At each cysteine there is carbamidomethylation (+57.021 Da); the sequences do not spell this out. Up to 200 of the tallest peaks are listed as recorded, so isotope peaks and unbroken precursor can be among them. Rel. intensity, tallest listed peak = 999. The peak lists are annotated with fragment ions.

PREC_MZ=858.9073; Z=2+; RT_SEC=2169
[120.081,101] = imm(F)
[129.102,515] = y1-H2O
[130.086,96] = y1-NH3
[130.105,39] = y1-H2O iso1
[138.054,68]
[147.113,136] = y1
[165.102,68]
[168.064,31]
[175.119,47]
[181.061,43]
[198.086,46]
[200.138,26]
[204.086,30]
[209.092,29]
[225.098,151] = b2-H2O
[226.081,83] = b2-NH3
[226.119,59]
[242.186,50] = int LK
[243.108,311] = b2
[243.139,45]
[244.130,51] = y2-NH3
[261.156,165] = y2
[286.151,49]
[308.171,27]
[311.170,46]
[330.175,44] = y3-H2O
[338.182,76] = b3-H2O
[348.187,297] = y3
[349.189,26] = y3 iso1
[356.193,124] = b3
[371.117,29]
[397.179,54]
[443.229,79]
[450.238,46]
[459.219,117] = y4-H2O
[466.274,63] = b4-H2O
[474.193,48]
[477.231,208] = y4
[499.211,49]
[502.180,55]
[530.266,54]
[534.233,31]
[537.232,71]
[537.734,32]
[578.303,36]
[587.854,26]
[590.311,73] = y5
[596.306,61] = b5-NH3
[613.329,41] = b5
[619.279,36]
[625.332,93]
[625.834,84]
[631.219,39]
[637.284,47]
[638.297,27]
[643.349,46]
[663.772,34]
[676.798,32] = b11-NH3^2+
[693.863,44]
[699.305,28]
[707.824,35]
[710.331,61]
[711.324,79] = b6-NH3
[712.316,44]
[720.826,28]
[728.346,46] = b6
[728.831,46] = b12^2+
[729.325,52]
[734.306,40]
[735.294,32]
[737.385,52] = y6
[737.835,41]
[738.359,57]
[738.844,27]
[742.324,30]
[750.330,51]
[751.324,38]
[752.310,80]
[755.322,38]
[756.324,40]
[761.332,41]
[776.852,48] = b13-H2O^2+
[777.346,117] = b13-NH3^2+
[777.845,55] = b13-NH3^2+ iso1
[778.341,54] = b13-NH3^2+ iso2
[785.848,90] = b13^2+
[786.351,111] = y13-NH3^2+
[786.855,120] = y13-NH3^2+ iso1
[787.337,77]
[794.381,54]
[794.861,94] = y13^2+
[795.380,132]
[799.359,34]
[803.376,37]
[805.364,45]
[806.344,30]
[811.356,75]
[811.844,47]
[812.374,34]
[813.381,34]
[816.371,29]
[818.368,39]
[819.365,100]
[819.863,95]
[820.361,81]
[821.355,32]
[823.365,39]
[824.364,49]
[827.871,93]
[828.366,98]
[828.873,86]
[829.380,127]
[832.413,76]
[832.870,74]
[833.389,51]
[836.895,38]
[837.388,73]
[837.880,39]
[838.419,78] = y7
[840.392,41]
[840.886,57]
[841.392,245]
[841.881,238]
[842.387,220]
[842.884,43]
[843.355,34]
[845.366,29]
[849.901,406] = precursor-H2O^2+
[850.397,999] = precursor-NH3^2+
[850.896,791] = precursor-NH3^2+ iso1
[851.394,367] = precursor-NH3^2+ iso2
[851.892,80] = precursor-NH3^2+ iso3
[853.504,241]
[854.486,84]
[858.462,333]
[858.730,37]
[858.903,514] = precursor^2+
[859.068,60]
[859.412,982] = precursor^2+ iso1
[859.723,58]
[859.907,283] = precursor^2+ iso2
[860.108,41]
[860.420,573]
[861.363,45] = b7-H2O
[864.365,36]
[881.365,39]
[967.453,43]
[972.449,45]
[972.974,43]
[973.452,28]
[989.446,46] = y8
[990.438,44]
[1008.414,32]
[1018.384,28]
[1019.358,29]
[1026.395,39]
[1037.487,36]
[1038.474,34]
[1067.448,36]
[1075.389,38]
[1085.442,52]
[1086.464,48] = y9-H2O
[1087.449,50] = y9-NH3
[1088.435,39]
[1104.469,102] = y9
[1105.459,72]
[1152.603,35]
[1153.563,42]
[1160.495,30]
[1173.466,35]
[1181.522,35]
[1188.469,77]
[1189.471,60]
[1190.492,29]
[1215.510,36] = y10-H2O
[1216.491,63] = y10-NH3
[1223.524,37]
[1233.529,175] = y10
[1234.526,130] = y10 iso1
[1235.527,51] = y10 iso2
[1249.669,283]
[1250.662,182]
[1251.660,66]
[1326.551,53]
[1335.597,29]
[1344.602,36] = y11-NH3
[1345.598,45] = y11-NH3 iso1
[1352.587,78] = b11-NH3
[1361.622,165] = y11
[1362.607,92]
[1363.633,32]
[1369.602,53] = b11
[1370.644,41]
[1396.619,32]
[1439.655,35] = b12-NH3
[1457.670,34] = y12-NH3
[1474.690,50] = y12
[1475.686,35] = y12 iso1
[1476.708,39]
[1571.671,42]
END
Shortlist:
#1 QNLKEDETFIESNK, carrying a sodium ion in place of a proton (+21.982 Da) at an undetermined site - 0.90
Protein match: Hephaestin (cp, A0A8C4EIT7) | Organism: Dicentrarchus labrax | Precursor neutral mass: 1715.800 Da

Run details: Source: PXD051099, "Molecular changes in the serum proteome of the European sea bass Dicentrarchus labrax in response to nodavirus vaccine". The sample comes from Dicentrarchus labrax. Sample conditions: material: blood serum. Peptides were produced with trypsin as the protease. Run on Orbitrap Exploris 480.